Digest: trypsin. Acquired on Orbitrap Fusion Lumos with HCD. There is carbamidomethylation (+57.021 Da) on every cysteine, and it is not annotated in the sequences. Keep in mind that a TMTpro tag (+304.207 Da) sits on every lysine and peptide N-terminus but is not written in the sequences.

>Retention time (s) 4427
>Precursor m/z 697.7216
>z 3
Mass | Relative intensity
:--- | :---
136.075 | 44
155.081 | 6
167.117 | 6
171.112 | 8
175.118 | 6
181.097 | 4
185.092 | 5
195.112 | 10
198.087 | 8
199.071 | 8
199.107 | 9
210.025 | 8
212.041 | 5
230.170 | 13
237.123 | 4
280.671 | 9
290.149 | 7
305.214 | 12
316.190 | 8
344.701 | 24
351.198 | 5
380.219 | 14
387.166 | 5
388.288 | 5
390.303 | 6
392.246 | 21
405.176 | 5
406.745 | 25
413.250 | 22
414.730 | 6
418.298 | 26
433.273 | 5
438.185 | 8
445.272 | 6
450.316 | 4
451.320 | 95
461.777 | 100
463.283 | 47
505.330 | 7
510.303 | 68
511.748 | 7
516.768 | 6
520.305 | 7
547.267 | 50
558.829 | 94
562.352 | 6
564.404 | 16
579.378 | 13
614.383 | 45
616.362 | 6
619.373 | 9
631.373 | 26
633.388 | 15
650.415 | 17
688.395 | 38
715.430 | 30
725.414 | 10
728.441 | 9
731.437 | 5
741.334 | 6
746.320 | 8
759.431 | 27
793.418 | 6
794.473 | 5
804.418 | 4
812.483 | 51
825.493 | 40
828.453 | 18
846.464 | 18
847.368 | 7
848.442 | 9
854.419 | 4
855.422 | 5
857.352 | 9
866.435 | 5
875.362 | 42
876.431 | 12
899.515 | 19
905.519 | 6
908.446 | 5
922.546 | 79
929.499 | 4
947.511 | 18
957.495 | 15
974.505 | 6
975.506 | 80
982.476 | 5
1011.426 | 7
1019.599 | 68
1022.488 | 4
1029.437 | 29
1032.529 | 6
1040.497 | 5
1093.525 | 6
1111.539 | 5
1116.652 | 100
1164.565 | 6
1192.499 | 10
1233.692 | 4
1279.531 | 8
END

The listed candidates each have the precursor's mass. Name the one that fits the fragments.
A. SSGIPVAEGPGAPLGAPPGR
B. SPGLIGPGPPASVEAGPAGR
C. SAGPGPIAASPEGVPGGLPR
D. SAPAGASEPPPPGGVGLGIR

Result: D, SAPAGASEPPPPGGVGLGIR. How many b and y ions does each candidate match? 2 for A, 2 for B, 4 for C and 17 for D.

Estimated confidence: 0.99
Matched peaks:
mz,ion
175.118,y1 +R
728.441,y8
825.493,y9 +P
413.250,y9^2+
922.546,y10 +P
461.777,y10^2+
1019.599,y11 +P
510.303,y11^2+
1116.652,y12 +P
558.829,y12^2+
392.246,b1 +S
463.283,b2 +A
631.373,b4 +PA
688.395,b5 +G
759.431,b6 +A
846.464,b7 +S
975.506,b8 +E
905.519,y10-NH3
445.272,b2-H2O
828.453,b7-H2O
957.495,b8-H2O
731.437,a6
947.511,a8
155.081,int(PG)
167.117,int(PP-CO)
171.112,int(GL)
195.112,int(PP)
305.214,whole tag
Looks chimeric with: SQICDNAALYAQK [z=3] - y1 451.320, b2 520.305, y2 579.378, b3 633.388, y3 650.415, b4 793.418, b5 908.446, b6 1022.488, b7 1093.525, b8 1164.565